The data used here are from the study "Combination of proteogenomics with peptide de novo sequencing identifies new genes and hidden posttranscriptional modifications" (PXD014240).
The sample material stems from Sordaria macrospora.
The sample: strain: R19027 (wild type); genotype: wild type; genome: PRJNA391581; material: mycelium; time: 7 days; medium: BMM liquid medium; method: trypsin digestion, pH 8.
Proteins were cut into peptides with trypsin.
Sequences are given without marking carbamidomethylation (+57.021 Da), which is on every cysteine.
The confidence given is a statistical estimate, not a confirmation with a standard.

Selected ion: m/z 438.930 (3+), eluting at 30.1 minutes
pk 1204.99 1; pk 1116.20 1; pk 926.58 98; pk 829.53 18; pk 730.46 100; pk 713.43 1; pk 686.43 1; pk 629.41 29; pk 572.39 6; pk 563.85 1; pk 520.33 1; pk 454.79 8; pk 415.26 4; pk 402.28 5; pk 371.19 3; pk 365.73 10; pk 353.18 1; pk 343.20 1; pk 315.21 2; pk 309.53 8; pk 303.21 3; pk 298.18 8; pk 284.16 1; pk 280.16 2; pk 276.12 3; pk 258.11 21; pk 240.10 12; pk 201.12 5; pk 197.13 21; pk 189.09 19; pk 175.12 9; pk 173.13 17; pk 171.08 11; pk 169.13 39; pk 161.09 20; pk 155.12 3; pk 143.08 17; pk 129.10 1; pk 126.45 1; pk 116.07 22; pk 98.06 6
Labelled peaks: 730.46 = y7 | 926.58 = y9 | 169.13 = internal-PV-CO | 629.41 = y6 | 258.11 = b3-H2O | 197.13 = internal-PV | 161.09 = a2 | 189.09 = b2 | 829.53 = y8 | 173.13 = internal-SL-CO | 171.08 = b2-H2O | 365.73 = y7^2+ | 175.12 = y1 | 454.79 = y9-H2O^2+ | 298.18 = internal-SLP | 572.39 = y5 | 402.28 = y3 | 201.12 = internal-SL | 415.26 = y8^2+ | 371.19 = b4-H2O | 276.12 = b3 | 303.21 = y2 | 280.16 = internal-SLP-H2O | 315.21 = y6^2+ | 713.43 = y7-NH3 | 520.33 = y10^2+ | 563.85 = y11^2+
Interpretation: STSLPVTGGIVKR
Confidence: 99%
Modified residues: none
Monoisotopic mass: 1313.7667 Da
Backbone bonds with an ion: 10 of 12
Source protein: Glutamate synthase [NADH] (SMACR_02431, A0A8S8ZNE8)
Residues: 2092-2104
Neutral mass: 1313.768 Da
Residues whose order the peaks leave open: S1-T2, G9-I10